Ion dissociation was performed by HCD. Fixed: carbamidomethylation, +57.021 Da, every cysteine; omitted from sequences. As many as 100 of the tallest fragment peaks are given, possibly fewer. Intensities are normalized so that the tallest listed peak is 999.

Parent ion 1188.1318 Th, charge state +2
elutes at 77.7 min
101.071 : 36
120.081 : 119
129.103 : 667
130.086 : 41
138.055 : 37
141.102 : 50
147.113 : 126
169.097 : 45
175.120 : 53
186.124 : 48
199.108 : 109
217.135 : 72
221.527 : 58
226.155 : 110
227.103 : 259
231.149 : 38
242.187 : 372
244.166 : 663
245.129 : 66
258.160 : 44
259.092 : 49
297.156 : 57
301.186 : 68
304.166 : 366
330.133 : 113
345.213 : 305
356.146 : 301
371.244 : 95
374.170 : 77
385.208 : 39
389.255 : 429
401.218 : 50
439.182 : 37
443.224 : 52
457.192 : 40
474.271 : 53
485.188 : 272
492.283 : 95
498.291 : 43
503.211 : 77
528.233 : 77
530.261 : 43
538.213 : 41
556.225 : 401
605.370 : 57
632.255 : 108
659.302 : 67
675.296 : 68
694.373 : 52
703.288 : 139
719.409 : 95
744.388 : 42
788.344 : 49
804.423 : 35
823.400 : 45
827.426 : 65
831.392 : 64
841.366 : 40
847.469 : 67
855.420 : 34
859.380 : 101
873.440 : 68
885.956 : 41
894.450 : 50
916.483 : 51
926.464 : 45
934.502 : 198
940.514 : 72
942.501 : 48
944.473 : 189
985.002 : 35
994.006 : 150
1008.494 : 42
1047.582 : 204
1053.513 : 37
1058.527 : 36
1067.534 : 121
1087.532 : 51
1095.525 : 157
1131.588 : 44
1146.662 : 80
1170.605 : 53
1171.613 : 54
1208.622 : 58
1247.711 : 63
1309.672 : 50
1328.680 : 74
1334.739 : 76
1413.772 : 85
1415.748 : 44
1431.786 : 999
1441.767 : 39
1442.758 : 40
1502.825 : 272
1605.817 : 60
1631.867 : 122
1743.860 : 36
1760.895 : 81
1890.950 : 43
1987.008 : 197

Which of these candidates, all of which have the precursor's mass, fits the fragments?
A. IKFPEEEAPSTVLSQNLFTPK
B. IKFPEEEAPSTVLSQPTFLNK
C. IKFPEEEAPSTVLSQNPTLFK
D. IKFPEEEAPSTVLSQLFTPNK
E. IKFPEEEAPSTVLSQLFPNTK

IKFPEEEAPSTVLSQNLFTPK, candidate A. A count of matched b and y ions gives 29 for A, 23 for B, 26 for C, 23 for D and 23 for E.

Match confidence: 99%
Peak identities: 147.113 = y1, 244.166 = y2, 345.213 = y3, 492.283 = y4, 605.370 = y5, 719.409 = y6, 847.469 = y7, 934.502 = y8, 1047.582 = y9, 1146.662 = y10, 1247.711 = y11, 1334.739 = y12, 1431.786 = y13, 1502.825 = y14, 1631.867 = y15, 1760.895 = y16, 1987.008 = y18, 994.006 = y18++, 1067.534 = y19++, 1131.588 = y20++, 242.187 = b2, 389.255 = b3, 744.388 = b6, 873.440 = b7, 944.473 = b8, 1328.680 = b12, 1441.767 = b13, 885.956 = b16++, 942.501 = b17++, 129.103 = y1-H2O, 130.086 = y1-NH3, 226.155 = y2-H2O, 474.271 = y4-H2O, 916.483 = y8-H2O, 1413.772 = y13-H2O, 985.002 = y18-H2O++, 1058.527 = y19-H2O++, 371.244 = b3-H2O, 855.420 = b7-H2O, 926.464 = b8-H2O, 141.102 = internal AP-CO, 169.097 = internal AP, 199.108 = internal TP, 217.135 = internal FP-CO, 227.103 = internal PE, 245.129 = internal FP, 259.092 = internal EE, 356.146 = internal PEE, 374.170 = internal FPE, 385.208 = internal PSTV, 443.224 = internal LSQN, 485.188 = internal PEEE, 498.291 = internal PSTVL, 503.211 = internal FPEE, 556.225 = internal PEEEA, 101.071 = Q immonium, 120.081 = F immonium, 1442.758 = b13 isotope